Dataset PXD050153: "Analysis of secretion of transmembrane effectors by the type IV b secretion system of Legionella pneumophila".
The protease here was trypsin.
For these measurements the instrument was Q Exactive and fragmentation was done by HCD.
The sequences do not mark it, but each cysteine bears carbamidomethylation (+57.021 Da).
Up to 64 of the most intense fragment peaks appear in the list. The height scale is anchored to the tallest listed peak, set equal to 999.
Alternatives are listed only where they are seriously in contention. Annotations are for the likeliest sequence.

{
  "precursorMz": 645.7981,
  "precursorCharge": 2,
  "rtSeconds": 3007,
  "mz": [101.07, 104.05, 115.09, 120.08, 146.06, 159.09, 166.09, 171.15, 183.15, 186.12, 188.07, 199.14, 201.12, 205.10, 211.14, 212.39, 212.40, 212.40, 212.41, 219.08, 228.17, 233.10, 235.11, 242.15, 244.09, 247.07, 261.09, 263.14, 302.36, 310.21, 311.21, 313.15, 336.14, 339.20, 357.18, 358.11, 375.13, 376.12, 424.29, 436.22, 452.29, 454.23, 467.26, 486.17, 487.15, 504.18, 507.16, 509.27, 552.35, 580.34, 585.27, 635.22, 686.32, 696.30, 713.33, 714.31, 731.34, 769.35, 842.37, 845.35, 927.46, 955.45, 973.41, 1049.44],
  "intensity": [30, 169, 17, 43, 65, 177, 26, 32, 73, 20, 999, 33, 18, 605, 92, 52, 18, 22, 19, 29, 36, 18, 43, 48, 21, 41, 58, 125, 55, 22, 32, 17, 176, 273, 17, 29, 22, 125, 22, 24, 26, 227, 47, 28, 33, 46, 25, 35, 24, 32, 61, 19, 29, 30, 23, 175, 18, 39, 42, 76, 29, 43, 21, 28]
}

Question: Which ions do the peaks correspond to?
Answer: y1 (205.10) | y2 (336.14) | y8 (1049.44) | b3 (242.15) | b4 (339.20) | b5 (452.29) | b6 (580.34) | b9 (955.45) | a2 (101.07) | a4 (311.21) | a5 (424.29) | a6 (552.35) | a9 (927.46) | LQD internal (357.18) | DME-H2O internal (358.11) | QDM internal (375.13) | DME internal (376.12) | PLQD internal (454.23) | QDME internal (504.18) | DMEM internal (507.16) | PLQDM internal (585.27) | PLQDME internal (714.31) | imm. M (104.05) | imm. W (159.09)

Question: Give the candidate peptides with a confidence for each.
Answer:
* AGIPLQDMEMW - 99%

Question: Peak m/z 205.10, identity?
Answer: m/z 205.10 = y1; the last residue (W), charge 1+.

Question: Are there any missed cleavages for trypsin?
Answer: None present.

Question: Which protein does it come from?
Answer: Succinate dehydrogenase flavoprotein subunit (sdhA, A0AAN5KTJ4), residues 229 to 239.